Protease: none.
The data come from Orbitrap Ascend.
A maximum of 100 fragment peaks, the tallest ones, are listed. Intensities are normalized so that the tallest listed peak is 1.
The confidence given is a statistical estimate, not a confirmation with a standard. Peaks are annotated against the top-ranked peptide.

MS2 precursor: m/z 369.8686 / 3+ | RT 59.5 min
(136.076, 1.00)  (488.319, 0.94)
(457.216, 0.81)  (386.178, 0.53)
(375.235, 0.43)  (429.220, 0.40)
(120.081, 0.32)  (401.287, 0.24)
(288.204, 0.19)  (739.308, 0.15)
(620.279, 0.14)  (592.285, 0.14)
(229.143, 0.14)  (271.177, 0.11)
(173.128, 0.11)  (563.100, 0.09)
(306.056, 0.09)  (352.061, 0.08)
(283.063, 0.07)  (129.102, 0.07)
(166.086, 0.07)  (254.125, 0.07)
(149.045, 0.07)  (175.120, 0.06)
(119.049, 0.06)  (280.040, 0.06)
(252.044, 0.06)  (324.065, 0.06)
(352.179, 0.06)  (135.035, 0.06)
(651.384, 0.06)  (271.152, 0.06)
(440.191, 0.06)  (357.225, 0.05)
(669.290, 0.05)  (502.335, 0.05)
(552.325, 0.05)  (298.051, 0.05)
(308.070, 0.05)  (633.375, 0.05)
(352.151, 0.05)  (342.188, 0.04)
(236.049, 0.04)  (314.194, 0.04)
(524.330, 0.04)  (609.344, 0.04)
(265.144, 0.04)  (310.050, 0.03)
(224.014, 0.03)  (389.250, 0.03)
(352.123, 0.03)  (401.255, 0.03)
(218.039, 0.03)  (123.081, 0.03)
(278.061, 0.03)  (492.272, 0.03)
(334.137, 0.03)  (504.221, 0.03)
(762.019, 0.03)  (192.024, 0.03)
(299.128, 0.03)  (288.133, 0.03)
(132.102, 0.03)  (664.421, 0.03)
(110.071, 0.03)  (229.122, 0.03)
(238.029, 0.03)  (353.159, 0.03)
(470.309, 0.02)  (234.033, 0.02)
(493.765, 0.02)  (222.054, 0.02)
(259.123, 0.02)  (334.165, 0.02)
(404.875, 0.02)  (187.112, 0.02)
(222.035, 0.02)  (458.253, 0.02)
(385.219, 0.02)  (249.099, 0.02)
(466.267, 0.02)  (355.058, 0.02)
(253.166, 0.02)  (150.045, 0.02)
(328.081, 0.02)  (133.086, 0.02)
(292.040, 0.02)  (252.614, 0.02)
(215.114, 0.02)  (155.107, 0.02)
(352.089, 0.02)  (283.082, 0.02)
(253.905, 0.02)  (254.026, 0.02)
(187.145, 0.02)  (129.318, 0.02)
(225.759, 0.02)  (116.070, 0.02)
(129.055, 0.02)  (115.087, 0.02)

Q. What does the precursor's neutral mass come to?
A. That works out to 1106.584 Da: (m/z − 1.00728) × 3.

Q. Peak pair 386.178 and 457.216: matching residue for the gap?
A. Measured gap 71.038 versus residue mass 71.037: a match to alanine (A).

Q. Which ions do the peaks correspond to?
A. 132.10 -> y1 +I; 288.20 -> y2 +R; 401.29 -> y3 +L; 488.32 -> y4 +S; 651.38 -> y5 +Y; 271.15 -> b2 +NR; 386.18 -> b3 +D; 457.22 -> b4 +A; 620.28 -> b5 +Y; 271.18 -> y2-17; 470.31 -> y4-18; 633.38 -> y5-18; 254.13 -> b2-17; 440.19 -> b4-17; 429.22 -> a4; 592.29 -> a5; 357.23 -> internal-SLR; 136.08 -> imm Y

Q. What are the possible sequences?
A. NRDAYSLRI (confidence 99%)